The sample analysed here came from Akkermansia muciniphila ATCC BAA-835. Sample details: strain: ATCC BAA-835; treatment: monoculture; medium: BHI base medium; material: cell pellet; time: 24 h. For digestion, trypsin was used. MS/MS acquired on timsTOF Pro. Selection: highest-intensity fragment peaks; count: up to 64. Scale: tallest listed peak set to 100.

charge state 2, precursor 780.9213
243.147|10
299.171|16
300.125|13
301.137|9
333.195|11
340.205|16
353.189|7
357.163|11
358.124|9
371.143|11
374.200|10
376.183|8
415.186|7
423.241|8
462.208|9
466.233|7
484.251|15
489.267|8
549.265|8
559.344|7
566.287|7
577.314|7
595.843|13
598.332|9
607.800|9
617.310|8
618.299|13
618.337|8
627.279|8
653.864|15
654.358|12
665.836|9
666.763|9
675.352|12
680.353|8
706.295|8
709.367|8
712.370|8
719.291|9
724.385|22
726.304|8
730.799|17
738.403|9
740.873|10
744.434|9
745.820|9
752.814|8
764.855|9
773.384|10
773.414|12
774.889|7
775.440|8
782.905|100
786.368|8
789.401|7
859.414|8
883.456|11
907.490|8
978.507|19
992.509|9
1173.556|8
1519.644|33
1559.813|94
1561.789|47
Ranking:
  LANGQVAQAADVLYK [0.70]
  something unlisted [0.30]
Assigned peaks:
y14 2+: 724.385
b3: 299.171
b5: 484.251
b7: 654.358
y13-NH3 2+: 680.353
y8: 907.490
b6-NH3: 566.287